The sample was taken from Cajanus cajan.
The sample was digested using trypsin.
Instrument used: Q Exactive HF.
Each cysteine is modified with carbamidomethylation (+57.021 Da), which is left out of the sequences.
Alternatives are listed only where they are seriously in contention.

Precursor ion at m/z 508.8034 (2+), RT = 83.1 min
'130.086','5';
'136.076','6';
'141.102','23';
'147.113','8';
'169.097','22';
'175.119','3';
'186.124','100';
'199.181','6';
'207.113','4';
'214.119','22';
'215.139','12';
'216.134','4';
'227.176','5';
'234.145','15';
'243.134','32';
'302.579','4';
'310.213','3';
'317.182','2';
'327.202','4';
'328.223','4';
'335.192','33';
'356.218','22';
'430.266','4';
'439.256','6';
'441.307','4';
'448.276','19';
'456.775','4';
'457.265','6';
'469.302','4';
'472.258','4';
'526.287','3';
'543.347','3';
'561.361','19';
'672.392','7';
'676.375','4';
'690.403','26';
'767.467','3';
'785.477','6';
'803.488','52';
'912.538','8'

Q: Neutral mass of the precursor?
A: The calculation (m/z − 1.00728) × 2 returns 1015.592 Da.

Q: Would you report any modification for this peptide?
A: No, nothing to report.

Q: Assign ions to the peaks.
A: 186.124 -> a2; 803.488 -> y7; 335.192 -> y3; 243.134 -> internal LE; 690.403 -> y6; 356.218 -> internal LEL; 214.119 -> b2; 448.276 -> y4; 561.361 -> y5; 234.145 -> y2; 215.139 -> internal LT; 147.113 -> y1; 672.392 -> y6-H2O; 199.181 -> internal LL-CO; 785.477 -> y7-H2O; 457.265 -> internal ELLT; 227.176 -> internal LL; 130.086 -> y1-NH3; 216.134 -> y2-H2O; 327.202 -> b3; 430.266 -> y4-H2O; 328.223 -> internal LLT; 469.302 -> internal LELL; 310.213 -> internal LLT-H2O; 543.347 -> y5-H2O; 317.182 -> y3-H2O

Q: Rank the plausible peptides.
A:
1. NVLELLTSK | 0.99

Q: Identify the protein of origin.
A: Cell division protein ftsY isogeny (KK1_021300, A0A151UCJ2), residues 148 to 156.